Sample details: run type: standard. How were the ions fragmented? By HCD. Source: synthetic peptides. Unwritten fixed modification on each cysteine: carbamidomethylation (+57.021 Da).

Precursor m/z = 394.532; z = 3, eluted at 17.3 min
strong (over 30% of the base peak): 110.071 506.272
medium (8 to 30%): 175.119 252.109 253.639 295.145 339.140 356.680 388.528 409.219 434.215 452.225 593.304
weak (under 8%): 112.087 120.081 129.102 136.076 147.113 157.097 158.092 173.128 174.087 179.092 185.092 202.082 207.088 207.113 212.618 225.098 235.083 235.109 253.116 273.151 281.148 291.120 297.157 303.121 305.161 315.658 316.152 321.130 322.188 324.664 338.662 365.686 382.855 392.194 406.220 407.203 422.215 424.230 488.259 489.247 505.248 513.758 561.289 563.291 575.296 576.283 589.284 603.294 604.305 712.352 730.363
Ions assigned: 175.119 = y1 +R; 322.188 = y2 +F; 409.219 = y3 +S; 506.272 = y4 +P; 253.639 = y4^2; 593.304 = y5 +S; 297.157 = y5^2; 730.363 = y6 +H; 365.686 = y6^2; 252.109 = b2 +HN; 339.140 = b3 +S; 452.225 = b4 +I; 589.284 = b5 +H; 295.145 = b5^2; 338.662 = b6^2 +S; 158.092 = y1-NH3; 305.161 = y2-NH3; 392.194 = y3-NH3; 488.259 = y4-H2O; 489.247 = y4-NH3; 575.296 = y5-H2O; 576.283 = y5-NH3; 712.352 = y6-H2O; 356.680 = y6-H2O^2; 513.758 = y9-H2O^2; 235.083 = b2-NH3; 321.130 = b3-H2O; 434.215 = b4-H2O; 424.230 = a4; 561.289 = a5; 388.528 = precursor-H2O^3; 157.097 = int(SP-CO); 174.087 = int(NS-CO); 185.092 = int(SP); 202.082 = int(NS); 207.088 = int(HS-H2O); 207.113 = int(SF-CO); 225.098 = int(HS); 235.109 = int(SF); 110.071 = imm(H); 112.087 = imm(R-NH3); 120.081 = imm(F)
Assignment: HNSIHSPSFR (99%)
Mods: none
Molecular formula: C51H76N18O15
Calculated monoisotopic mass: 1180.5738 Da
Cleavages seen: 8 of 9
Observed mass: 1180.574 Da